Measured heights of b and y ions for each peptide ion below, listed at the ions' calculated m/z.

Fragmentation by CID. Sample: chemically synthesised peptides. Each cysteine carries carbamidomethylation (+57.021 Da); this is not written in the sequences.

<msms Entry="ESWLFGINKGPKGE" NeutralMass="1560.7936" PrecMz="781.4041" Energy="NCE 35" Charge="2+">
<mz>333.18 365.20 403.16 421.74 430.23 450.25 487.25 516.25 523.79 538.28 566.79 580.33 615.35 663.31 673.37 679.37 707.88 716.88 720.34 729.39 833.42 842.47 899.49 947.46 1046.56 1075.56 1132.58 1159.65 1229.63 1357.73</mz>
<I>4 3 58 2 10 4 30 57 7 2 2 14 15 19 12 5 31 30 26 53 10 42 100 3 98 2 12 20 1 2</I>
<ann>"y3+" "y7++" "b3+" "y8++" "y4+" "y9++" "y5+" "b4+" "y10++" "b9++" "b10++" "y11++" "y6+" "b5+" "y12++" "b12++" "b13++" "y13++" "b6+" "y7+" "b7+" "y8+" "y9+" "b8+" "y10+" "b9+" "b10+" "y11+" "b11+" "b12+"</ann>
</msms>

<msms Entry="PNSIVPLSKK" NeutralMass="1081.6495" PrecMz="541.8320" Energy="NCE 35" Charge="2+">
<mz>212.10 275.21 286.69 299.14 362.24 392.77 412.22 436.28 468.78 475.32 493.31 511.29 572.38 608.34 671.45 721.42 784.53 808.46 871.56 936.55 985.60</mz>
<I>32 5 1 25 7 2 42 6 15 5 50 33 100 3 66 5 26 6 80 24 16</I>
<ann>"b2+" "y2+" "y5++" "b3+" "y3+" "y7++" "b4+" "y8++" "b9++" "y4+" "y9++" "b5+" "y5+" "b6+" "y6+" "b7+" "y7+" "b8+" "y8+" "b9+" "y9+"</ann>
</msms>

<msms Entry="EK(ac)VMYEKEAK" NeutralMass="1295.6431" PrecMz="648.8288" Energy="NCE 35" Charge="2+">
<mz>218.15 300.16 347.19 399.22 449.72 475.29 475.74 499.25 530.26 575.78 584.31 604.33 693.33 767.39 822.37 898.43 950.47 997.50 1079.51 1150.54</mz>
<I>28 22 6 21 2 28 3 11 4 1 20 28 4 51 10 100 5 87 51 20</I>
<ann>"y2+" "b2+" "y3+" "b3+" "y7++" "y4+" "b7++" "y8++" "b4+" "b9++" "y9++" "y5+" "b5+" "y6+" "b6+" "y7+" "b7+" "y8+" "b8+" "b9+"</ann>
</msms>

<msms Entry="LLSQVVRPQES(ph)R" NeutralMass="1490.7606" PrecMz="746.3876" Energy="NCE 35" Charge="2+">
<mz>227.18 314.21 342.12 398.76 426.69 442.27 447.28 471.16 476.22 511.31 541.33 575.83 589.79 599.22 633.30 640.40 659.33 689.85 696.27 796.50 852.37 893.56 951.44 1021.62 1050.51 1150.66 1317.66</mz>
<I>2 2 12 3 2 6 3 7 6 7 20 10 12 16 22 6 4 12 100 52 19 1 8 9 5 21 5</I>
<ann>"b2+" "b3+" "y2+" "b7++" "y6++" "b4+" "b8++" "y3+" "y7++" "b9++" "b5+" "b10++" "y9++" "y4+" "y10++" "b6+" "b11++" "y11++" "y5+" "b7+" "y6+" "b8+" "y7+" "b9+" "y8+" "b10+" "b11+"</ann>
</msms>

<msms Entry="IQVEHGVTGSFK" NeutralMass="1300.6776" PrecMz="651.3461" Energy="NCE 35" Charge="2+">
<mz>242.15 294.18 341.22 381.21 416.72 432.73 438.23 470.26 481.24 504.76 530.77 539.28 578.29 594.80 607.32 638.35 664.34 695.37 763.41 832.43 864.46 921.48 961.47 1008.51 1060.54 1155.58 1188.60</mz>
<I>39 5 15 4 17 1 11 10 3 4 71 26 1 21 26 12 5 59 20 75 7 5 59 8 100 9 1</I>
<ann>"b2+" "y2+" "b3+" "y3+" "y8++" "b8++" "y4+" "b4+" "y9++" "b10++" "y10++" "y5+" "b11++" "y11++" "b5+" "y6+" "b6+" "y7+" "b7+" "y8+" "b8+" "b9+" "y9+" "b10+" "y10+" "b11+" "y11+"</ann>
</msms>

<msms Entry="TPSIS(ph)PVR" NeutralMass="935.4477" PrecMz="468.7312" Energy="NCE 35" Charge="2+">
<mz>175.12 199.11 269.62 274.19 286.14 326.16 369.68 371.24 399.22 418.21 566.22 738.35 762.34 835.41</mz>
<I>13 42 3 2 5 2 17 35 4 100 6 24 5 1</I>
<ann>"y1+" "b2+" "y4++" "y2+" "b3+" "y5++" "y6++" "y3+" "b4+" "y7++" "b5+" "y6+" "b7+" "y7+"</ann>
</msms>

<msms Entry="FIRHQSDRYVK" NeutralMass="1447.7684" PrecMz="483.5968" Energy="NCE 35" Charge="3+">
<mz>147.11 246.18 261.16 277.66 283.18 341.69 384.21 385.21 417.26 442.72 448.24 516.76 520.77 554.32 565.35 594.82 602.30 651.84 680.37 682.38 767.40 884.44 895.46</mz>
<I>6 3 3 6 19 14 5 6 6 10 21 8 8 30 5 41 33 100 8 2 17 11 2</I>
<ann>"y1+" "y2+" "b2+" "b4++" "y4++" "b5++" "y6++" "b6++" "b3+" "b7++" "y7++" "y8++" "b8++" "b4+" "y4+" "y9++" "b9++" "b10++" "y5+" "b5+" "y6+" "b7+" "y7+"</ann>
</msms>

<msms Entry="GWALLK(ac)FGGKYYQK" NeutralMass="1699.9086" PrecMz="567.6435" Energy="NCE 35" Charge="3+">
<mz>244.11 315.15 393.71 422.22 428.23 458.26 486.77 495.76 541.31 580.81 637.35 693.89 711.42 729.39 915.51</mz>
<I>13 7 2 1 4 2 1 4 4 12 26 23 2 100 1</I>
<ann>"b2+" "b3+" "y6++" "y7++" "b4+" "b8++" "b9++" "y8++" "b5+" "y9++" "y10++" "y11++" "b6+" "y5+" "b8+"</ann>
</msms>

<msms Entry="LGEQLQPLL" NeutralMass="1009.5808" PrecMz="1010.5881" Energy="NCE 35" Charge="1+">
<mz>342.24 428.21 470.30 541.30 583.38 669.36 711.44 766.41 840.48 879.49 897.50</mz>
<I>2 10 7 11 2 100 2 7 2 50 4</I>
<ann>"y3+" "b4+" "y4+" "b5+" "y5+" "b6+" "y6+" "b7+" "y7+" "b8+" "y8+"</ann>
</msms>